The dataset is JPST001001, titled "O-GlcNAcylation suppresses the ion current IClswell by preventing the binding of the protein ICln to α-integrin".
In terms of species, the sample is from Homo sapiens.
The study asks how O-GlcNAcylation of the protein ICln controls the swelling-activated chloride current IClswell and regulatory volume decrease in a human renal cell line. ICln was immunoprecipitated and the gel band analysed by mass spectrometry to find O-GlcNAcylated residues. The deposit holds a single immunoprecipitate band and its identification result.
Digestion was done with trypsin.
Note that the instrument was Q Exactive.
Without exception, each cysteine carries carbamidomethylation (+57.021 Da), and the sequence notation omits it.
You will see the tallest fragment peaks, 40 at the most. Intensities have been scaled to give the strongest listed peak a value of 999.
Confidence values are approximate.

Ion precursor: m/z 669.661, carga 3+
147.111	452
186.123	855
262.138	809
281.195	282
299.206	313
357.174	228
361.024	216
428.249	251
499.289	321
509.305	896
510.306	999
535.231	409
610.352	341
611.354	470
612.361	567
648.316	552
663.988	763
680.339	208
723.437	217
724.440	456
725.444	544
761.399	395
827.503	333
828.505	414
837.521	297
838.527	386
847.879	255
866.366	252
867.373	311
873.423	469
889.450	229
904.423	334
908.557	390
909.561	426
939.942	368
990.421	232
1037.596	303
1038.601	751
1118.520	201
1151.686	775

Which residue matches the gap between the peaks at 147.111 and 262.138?
Gap: 115.027 | Match: aspartate (D) | Residue mass: 115.027

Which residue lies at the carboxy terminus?
Lysine [K].

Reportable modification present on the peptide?
No reportable modification.

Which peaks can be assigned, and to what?
- 147.111: y1
- 262.138: y2
- 535.231: y5
- 648.316: y6
- 663.988: precursor-NH3^3+
- 680.339: b11^2+
- 761.399: y7
- 847.879: y14^2+
- 873.423: b15^2+
- 889.450: y8
- 904.423: y15^2+
- 939.942: y16^2+
- 990.421: b8
- 1118.520: b9

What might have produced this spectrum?
KALWCSEDKQILSADDK
Confidence in the match: 99%
Next best: none found

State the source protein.
Serine-threonine kinase receptor-associated protein (STRAP, Q9Y3F4), residues 148 to 164.

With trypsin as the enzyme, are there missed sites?
2 in total, after K1 and K9.

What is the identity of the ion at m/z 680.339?
m/z 680.339 is due to b11^2+, that is, the first 11 residues (KALWCSEDKQI), charge 2+.

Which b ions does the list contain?
b8, b9, b11 and b15.